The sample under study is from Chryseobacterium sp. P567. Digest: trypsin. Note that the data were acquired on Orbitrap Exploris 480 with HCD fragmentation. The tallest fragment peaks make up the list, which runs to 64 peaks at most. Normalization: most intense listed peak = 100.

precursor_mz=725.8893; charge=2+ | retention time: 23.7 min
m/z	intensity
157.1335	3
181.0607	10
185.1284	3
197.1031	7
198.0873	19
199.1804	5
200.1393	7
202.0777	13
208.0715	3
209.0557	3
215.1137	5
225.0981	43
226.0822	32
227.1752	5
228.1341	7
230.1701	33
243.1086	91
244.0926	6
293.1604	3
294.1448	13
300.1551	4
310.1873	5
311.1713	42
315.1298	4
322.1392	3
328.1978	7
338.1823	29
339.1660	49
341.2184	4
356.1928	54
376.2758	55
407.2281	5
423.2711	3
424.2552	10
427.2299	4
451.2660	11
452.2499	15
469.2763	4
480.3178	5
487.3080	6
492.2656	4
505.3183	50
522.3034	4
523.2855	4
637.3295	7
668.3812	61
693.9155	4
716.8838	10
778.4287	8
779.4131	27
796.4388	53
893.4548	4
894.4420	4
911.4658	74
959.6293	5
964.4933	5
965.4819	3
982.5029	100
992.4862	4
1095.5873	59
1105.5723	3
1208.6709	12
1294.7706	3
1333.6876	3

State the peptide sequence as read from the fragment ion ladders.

Converting the precursor at m/z 725.8893 (2+) to neutral mass gives 1449.764 Da.

Beginning at water plus a proton (19.018), read the y ions from the C-terminus:
y1 376.2758: +357.2580 = K(+229.16)
y2 505.3183: +129.0425 = E
y3 668.3812: +163.0629 = Y
y4 796.4388: +128.0576 = Q
y5 911.4658: +115.0270 = D
y6 982.5029: +71.0371 = A
y7 1095.5873: +113.0844 = L/I
y8 1208.6709: +113.0836 = L/I
Delta mass, final y ion to intact peptide (MH+): 242.10 = a gap that may be N + Q (this step gives no order)

b ladder, starting at 1.007 for a proton, read from the N-terminus:
b2 243.1086: +242.1013 = a gap that may be N + Q (this step gives no order)
b3 356.1928: +113.0842 = L/I
b4 469.2763: +113.0835 = L/I

Combined: [gap 242.1013]LLADQYEK[TMT6plex]. These steps give only the mass of each gap. Each L may be isoleucine.

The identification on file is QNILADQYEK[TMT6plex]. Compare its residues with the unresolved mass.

QN weighs 242.102, for the gap of 242.1013.
Calculated mass 1449.767 Da; observed 1449.764 Da.

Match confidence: 99%
Assigned peaks: int. LA-CO at 157.13, int. LA at 185.13, int. IL-CO at 199.18, int. NI-CO at 200.14, a2 at 215.11, b2-H2O at 225.10, b2-NH3 at 226.08, int. IL at 227.18, int. NI at 228.13, whole tag at 230.17, b2 at 243.11, int. DQ at 244.09, int. LAD at 300.16, int. ADQ at 315.13, a3 at 328.20, b3-H2O at 338.18, b3-NH3 at 339.17, int. NIL at 341.22, b3 at 356.19, y1 at 376.28, b4-H2O at 451.27, b4-NH3 at 452.25, b4 at 469.28, y2-H2O at 487.31, y2 at 505.32, b5-H2O at 522.30, b5-NH3 at 523.29, b6-H2O at 637.33, y3 at 668.38, precursor-H2O++ at 716.88, y4-H2O at 778.43, y4-NH3 at 779.41, y4 at 796.44, y5-H2O at 893.45, y5-NH3 at 894.44, y5 at 911.47, y6-H2O at 964.49, y6-NH3 at 965.48, y6 at 982.50, y7 at 1095.59, y8 at 1208.67